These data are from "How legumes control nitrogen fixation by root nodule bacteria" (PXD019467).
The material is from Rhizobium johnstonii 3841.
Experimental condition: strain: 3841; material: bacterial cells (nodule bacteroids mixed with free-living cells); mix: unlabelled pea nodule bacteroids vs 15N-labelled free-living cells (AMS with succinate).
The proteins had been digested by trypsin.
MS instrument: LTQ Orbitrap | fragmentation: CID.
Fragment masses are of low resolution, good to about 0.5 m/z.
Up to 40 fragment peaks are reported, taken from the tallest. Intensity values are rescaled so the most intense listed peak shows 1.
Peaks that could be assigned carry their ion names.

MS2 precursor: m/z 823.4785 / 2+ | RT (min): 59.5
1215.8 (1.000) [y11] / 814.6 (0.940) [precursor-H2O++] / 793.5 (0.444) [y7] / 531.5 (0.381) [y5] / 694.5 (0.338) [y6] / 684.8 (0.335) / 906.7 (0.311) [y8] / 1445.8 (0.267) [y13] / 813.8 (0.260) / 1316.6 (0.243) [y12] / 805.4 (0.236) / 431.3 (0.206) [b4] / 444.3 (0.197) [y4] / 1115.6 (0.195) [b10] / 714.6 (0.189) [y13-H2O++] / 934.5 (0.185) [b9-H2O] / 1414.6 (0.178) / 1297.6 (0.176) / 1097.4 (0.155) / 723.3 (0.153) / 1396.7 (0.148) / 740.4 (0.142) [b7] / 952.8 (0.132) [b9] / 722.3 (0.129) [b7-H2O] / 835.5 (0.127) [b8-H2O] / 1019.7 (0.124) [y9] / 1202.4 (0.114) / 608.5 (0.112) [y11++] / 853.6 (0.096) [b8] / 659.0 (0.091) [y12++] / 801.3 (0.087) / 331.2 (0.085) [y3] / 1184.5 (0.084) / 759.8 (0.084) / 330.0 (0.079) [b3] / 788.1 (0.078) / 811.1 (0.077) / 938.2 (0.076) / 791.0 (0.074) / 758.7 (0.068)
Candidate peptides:
1) TVETPVLIVYSLVGR (prob. 99%)
Modified residues: none; Chemical formula: C76H128N18O22; Monoisotopic mass: 1644.9451 Da; Error: -1.6 ppm; Backbone bonds with an ion: 10 of 14; From protein: Poly(3-hydroxyalkanoate) polymerase subunit PhaC (pRL100105, Q1M841); Position in protein: 66-80; Species: Rhizobium johnstonii